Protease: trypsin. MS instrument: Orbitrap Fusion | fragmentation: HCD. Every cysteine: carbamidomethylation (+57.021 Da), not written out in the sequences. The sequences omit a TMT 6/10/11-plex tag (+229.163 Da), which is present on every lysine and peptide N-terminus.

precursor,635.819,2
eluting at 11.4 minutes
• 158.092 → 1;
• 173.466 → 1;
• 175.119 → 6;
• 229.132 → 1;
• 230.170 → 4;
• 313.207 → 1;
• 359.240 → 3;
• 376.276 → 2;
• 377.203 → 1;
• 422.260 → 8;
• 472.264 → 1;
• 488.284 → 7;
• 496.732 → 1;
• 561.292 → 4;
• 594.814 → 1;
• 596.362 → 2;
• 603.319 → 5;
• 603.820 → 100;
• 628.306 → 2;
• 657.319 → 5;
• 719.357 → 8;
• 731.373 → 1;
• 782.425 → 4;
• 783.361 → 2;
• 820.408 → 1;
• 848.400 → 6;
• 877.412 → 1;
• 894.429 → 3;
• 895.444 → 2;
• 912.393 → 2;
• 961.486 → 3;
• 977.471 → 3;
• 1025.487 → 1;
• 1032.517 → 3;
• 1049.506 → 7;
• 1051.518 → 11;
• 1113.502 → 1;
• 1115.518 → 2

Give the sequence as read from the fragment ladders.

The precursor has m/z 635.819 and charge 2+, which gives a neutral mass of 1269.623 Da.

Take water plus a proton (19.018) as the start and read the y series from the C-terminus:
y1 175.119: +156.101 = R
y3 359.240: +184.121 = a gap, perhaps A + L/I
y4 488.284: +129.044 = E
y5 603.319: +115.035 = D
y6 731.373: +128.054 = Q
y7 894.429: +163.056 = Y
The gap from the last y ion to the whole peptide (MH+) is 376.20, which corresponds to M(+15.99) with the terminal +229.16

With a proton (1.007) as the starting point, the b ladder from the N-terminus reads:
b1 377.203: +376.196 = M(+15.99) with the terminal +229.16
b? 783.361: +406.158 = an unread stretch
b? 912.393: +129.032 = E
b? 1025.487: +113.094 = L/I
From the final b ion to the full peptide (MH+, water subtracted): 227.13 = a gap, perhaps A + R, or L/I + N, or Q + V

b 1025.487 plus y 175.119 differs from the neutral mass plus two protons by 71.03 = A

Match: M[Oxidation]YQDELAR, calculated mass 1269.623 Da. The masses do not tell L from I, so that choice is not read from the ladders.

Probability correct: 99%
Fragment annotation: 175.119 is y1; 359.240 is y3; 488.284 is y4; 603.319 is y5; 731.373 is y6; 894.429 is y7; 377.203 is b1; 783.361 is b4; 912.393 is b5; 1025.487 is b6; 158.092 is y1-NH3; 229.132 is y2-NH3; 877.412 is y7-NH3; 719.357 is b4-CH4SO; 848.400 is b5-CH4SO; 961.486 is b6-CH4SO; 1032.517 is b7-CH4SO; 603.820 is p-CH4SO²⁺; 230.170 is cleaved tag